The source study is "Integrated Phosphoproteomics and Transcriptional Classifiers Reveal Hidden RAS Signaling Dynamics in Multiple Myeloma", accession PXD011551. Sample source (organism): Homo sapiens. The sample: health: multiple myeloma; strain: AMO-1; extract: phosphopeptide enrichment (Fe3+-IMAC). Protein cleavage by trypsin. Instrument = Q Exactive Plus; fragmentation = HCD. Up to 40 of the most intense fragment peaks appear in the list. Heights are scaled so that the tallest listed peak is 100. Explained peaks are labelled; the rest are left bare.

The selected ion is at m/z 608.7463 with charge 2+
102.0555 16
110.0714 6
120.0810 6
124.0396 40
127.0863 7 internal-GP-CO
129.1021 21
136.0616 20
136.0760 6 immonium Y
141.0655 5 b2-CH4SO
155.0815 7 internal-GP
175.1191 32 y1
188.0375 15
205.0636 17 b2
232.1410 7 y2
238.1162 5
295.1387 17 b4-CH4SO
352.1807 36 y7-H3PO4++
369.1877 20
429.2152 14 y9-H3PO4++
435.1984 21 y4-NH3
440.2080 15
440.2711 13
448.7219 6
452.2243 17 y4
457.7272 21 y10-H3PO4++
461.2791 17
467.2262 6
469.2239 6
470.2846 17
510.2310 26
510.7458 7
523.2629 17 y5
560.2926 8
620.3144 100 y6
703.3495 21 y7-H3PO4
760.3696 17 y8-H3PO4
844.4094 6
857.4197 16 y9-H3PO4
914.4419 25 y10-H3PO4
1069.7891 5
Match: GM(+15.99)GPGT(+79.97)PAGYGR (very strong, 99%)
Modified residues: oxidation on M2 and phosphorylation on T6 | Chemical formula: C47H74N15O19PS | Theoretical neutral mass: 1215.4744 Da | Backbone bonds with an ion: 6 of 11 | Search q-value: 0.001 | Source protein: Splicing factor, proline- and glutamine-rich (SFPQ, P23246) | Protein's organism: Homo sapiens